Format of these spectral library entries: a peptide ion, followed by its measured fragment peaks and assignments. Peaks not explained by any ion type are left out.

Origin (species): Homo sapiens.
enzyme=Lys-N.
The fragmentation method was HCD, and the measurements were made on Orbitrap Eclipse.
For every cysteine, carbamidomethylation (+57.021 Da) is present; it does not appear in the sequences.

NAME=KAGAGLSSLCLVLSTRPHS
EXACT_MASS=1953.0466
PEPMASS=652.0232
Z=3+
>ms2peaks
120.081 -> 27 (b3-18^2)
133.043 -> 36 (imm. C(cam))
340.163 -> 10 (y3)
585.327 -> 10 (b7)
597.308 -> 23 (y5)
672.366 -> 15 (b8)
684.341 -> 83 (y6)
785.454 -> 35 (b9)
797.424 -> 100 (y7)
896.486 -> 49 (y8)
945.479 -> 38 (b10)
1009.585 -> 22 (y9)
1058.566 -> 30 (b11)
1157.641 -> 15 (b12)
1169.607 -> 12 (y10)
$$$$
Probability: 99%

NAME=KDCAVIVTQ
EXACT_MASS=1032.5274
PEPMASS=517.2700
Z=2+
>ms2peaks
130.050 -> 45 (y1-17)
147.076 -> 100 (y1)
230.113 -> 12 (y2-18)
231.096 -> 15 (y2-17)
244.128 -> 16 (b2)
248.124 -> 80 (y2)
329.179 -> 12 (y3-18)
347.186 -> 10 (y3)
446.168 -> 13 (int(DCAV))
475.199 -> 12 (b4)
574.267 -> 57 (b5)
659.353 -> 19 (a6)
687.348 -> 70 (b6)
786.421 -> 28 (b7)
$$$$
Probability: 99%